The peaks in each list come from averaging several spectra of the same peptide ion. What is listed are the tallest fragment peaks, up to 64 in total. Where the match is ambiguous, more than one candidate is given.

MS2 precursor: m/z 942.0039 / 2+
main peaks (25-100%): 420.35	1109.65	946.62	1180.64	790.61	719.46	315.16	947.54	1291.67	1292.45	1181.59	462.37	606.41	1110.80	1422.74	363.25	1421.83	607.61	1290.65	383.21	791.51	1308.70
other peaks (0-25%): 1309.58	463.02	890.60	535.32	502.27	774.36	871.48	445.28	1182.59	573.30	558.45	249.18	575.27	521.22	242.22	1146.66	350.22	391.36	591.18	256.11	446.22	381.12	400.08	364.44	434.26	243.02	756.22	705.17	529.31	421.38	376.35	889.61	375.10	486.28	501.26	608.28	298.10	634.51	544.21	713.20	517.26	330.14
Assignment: NAEFLQAYGVAIADGPL(+6)K [almost certain, 99%]
Source protein: Thiol peroxidase (tpx, P0A862) | Protein positions: 111-128 | Species: Escherichia coli
Annotated peaks:
249.18  y2-NH3
298.10  b3-NH3
315.16  b3
363.25  y3
420.35  y4
421.38  y4 iso1
434.26  a4
445.28  b4-NH3 or y9(2+)
462.37  b4
535.32  y5
575.27  b5
606.41  y6
719.46  y7
774.36  b7
790.61  y8
791.51  y8 iso1
889.61  y9
946.62  y10
947.54  y10 iso1
1109.65  y11
1110.80  y11 iso1
1146.66  b11-H2O
1180.64  y12
1181.59  y12 iso1
1308.70  y13
1309.58  y13 iso1
1421.83  y14
1422.74  y14 iso1

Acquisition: Sample species: Escherichia coli. Fragmentation | HCD. Fragment tolerance: 0.5 m/z.